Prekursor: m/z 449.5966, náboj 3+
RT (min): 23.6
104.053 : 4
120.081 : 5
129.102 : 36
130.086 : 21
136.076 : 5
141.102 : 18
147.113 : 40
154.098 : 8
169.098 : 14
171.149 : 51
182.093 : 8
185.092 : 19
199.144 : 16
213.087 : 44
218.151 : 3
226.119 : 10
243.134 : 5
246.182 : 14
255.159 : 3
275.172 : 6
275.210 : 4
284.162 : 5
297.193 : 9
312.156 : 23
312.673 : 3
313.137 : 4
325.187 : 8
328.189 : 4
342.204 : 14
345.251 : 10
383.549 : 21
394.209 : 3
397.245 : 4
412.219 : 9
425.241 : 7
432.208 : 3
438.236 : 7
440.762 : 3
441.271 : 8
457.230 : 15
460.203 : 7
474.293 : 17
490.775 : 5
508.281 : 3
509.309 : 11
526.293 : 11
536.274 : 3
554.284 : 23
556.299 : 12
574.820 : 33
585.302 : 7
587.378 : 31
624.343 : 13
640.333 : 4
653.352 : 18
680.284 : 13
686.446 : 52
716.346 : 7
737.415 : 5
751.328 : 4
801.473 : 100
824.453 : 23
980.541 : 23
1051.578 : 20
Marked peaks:
* 147.113 = y1
* 275.210 = y2
* 509.309 = y4
* 255.159 = y4^2+
* 624.343 = y5
* 312.673 = y5^2+
* 737.415 = y6
* 824.453 = y7
* 980.541 = y9
* 490.775 = y9^2+
* 1051.578 = y10
* 526.293 = y10^2+
* 574.820 = y11^2+
* 383.549 = y11^3+
* 199.144 = b2
* 129.102 = y1-18
* 130.086 = y1-17
* 171.149 = a2
* 226.119 = internal PAG
* 325.187 = internal VPAG
* 412.219 = internal PAGVS
* 120.081 = Imm-F
Best hit: VVPAGVSLDSFKK
ID confidence: 0.99
Alternative assignments: none
Calculated monoisotopic mass: 1345.7606 Da | Precursor error: +5.5 ppm | Share of listed intensity explained: 40% | Bond coverage: 9 of 12 | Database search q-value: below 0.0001 | Protein match: Walker type ATPase (MMP0593, Q6LZN1) | Species: Methanococcus maripaludis | Residues the ladder does not order: G5-V6, S10-F11

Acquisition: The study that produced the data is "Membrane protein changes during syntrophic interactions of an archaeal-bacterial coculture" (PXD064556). Species listed for the study: Nitratidesulfovibrio vulgaris str. Hildenborough and Methanococcus maripaludis S2. Experimental condition: treatment: monoculture; material: whole cells; medium: CCMA medium, anaerobic, 37 °C; time: stationary phase. Cleaved with trypsin. Fragmentation was carried out by HCD, with Orbitrap Exploris 480 as the instrument.